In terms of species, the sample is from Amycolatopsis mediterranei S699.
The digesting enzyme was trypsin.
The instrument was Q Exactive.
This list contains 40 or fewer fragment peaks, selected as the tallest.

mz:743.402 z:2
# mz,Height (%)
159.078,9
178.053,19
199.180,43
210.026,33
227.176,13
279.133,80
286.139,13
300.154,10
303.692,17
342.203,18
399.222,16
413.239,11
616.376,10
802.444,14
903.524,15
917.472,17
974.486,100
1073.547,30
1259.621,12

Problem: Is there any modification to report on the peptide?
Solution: No, none.

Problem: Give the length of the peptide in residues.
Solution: Number of residues: 15.

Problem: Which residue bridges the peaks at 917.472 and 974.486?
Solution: The interval measures 57.014 and matches glycine (G), residue mass 57.021.

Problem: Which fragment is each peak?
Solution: a2 (199.180) | b2 (227.176) | DAV internal (286.139) | LDA internal (300.154) | b3 (342.203) | LDAV internal (399.222) | b4 (413.239) | y6 (616.376) | y8 (802.444) | y9 (917.472) | y10 (974.486) | y11 (1073.547) | y13 (1259.621)

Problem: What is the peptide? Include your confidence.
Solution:
1) LLDAVGDADLAIGSR: 99%